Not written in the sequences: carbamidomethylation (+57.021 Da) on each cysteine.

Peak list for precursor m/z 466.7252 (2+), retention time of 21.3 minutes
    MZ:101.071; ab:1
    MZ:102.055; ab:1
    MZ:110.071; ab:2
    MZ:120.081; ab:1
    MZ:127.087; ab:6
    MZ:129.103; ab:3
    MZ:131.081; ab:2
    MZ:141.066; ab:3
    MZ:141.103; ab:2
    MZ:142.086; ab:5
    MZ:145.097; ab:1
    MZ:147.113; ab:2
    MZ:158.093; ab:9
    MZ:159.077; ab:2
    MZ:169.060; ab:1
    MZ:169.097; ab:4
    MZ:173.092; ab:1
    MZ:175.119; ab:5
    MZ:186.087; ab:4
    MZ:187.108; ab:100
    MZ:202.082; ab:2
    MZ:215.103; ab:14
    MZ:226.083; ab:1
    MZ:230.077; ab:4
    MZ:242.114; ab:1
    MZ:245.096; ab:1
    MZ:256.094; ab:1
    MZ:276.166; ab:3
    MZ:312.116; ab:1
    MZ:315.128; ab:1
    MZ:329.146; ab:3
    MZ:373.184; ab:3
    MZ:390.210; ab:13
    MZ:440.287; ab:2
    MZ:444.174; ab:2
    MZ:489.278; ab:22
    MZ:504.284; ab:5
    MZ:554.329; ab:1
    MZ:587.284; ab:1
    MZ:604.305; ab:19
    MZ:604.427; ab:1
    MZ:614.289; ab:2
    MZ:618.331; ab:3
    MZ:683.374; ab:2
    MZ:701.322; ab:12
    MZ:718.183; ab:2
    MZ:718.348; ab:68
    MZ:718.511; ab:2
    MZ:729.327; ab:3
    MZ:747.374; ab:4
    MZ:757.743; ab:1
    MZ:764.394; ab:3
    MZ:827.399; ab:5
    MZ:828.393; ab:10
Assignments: 158.093 -> y1-NH3, 175.119 -> y1, 187.108 -> a2, 202.082 -> int. ND-CO, 215.103 -> b2, 230.077 -> int. ND, 276.166 -> y2, 312.116 -> b3-NH3, 329.146 -> b3, 373.184 -> y3-NH3, 390.210 -> y3, 444.174 -> b4, 489.278 -> y4, 587.284 -> y5-NH3, 604.305 -> y5, 701.322 -> y6-NH3, 718.348 -> y6
Sequence: DVNDVNTR
Confidence: 0.99
PTMs: none
Molecular formula: C36H61N13O16
Calculated mass: 931.4359 Da
Mass error: -0.1 ppm
Protein match: Uncharacterized protein (RvY_04649, A0A1D1UZ04)
Taxon: Ramazzottius varieornatus
Neutral mass: 931.436 Da

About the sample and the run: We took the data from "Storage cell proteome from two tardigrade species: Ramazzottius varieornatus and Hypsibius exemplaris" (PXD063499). The study's record names Ramazzottius varieornatus and Hypsibius exemplaris. Sample details: material: storage cells; treatment: starved 48 h. Peptides were produced with trypsin as the protease. For these measurements the instrument was Orbitrap Exploris 480 and fragmentation was done by HCD.